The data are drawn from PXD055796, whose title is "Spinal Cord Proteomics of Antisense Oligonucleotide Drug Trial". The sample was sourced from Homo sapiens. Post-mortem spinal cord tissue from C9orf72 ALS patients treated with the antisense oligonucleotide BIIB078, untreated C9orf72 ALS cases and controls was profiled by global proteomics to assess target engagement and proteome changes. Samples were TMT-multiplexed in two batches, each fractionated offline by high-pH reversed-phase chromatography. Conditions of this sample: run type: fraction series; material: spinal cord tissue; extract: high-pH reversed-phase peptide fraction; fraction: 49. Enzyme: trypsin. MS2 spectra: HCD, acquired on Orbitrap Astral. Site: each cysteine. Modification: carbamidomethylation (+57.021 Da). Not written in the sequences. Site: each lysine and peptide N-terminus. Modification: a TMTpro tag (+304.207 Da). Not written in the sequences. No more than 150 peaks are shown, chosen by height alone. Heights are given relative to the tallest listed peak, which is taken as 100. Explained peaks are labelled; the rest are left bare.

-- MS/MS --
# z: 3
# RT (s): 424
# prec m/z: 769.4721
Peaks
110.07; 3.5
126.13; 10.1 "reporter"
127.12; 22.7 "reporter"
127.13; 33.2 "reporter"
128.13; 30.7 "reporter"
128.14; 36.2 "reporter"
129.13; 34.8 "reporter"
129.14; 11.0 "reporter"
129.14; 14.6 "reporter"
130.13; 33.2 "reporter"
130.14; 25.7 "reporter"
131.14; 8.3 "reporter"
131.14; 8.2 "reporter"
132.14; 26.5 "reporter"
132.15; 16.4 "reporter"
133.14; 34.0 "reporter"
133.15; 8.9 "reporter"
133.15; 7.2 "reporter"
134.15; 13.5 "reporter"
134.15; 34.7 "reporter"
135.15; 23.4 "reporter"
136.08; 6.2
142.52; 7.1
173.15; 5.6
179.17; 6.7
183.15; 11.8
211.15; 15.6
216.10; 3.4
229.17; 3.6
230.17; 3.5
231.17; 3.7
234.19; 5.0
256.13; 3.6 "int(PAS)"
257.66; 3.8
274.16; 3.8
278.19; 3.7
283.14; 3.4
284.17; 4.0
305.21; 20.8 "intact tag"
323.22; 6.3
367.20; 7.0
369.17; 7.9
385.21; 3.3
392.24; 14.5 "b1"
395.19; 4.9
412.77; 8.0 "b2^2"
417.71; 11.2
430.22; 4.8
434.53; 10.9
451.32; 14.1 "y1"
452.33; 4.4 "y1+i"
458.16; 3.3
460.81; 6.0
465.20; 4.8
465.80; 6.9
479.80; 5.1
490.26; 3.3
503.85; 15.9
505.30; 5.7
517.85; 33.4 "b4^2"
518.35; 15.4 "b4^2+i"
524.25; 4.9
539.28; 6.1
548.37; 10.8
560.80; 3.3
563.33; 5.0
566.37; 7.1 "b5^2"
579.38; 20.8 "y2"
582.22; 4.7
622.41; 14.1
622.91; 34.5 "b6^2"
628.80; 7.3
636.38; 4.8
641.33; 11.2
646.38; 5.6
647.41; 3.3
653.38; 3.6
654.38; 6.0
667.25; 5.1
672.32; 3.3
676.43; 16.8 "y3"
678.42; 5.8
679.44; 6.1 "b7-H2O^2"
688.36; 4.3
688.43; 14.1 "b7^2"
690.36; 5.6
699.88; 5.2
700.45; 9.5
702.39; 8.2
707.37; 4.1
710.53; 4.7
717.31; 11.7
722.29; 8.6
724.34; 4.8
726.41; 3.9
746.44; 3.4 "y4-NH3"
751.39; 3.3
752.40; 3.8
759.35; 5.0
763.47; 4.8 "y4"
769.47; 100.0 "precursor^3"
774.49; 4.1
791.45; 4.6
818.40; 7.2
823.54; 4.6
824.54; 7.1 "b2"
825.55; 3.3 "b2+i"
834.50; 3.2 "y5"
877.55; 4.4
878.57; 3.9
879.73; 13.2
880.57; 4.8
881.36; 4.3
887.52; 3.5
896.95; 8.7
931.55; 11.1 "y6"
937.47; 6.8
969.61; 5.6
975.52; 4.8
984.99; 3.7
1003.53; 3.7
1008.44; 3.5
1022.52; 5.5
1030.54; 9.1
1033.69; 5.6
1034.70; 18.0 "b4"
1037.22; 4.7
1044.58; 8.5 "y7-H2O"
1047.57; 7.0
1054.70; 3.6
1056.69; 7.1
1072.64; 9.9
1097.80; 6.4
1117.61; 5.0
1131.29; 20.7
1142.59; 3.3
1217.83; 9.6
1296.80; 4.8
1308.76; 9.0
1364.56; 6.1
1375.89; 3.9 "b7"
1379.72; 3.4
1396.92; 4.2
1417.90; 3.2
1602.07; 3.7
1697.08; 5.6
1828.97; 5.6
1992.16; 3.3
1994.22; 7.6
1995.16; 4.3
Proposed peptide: SKPIPIMPASPQK
Confidence in the match: almost certain
Modified residues: only the fixed ones
Precursor mass error: -3.0 ppm
Matched intensity: 56%
Bonds covered: 11 of 12
From protein: Dynamin-1-like protein (DNM1L, O00429)
Protein positions: 607-619
Order taken from the database: P3-I4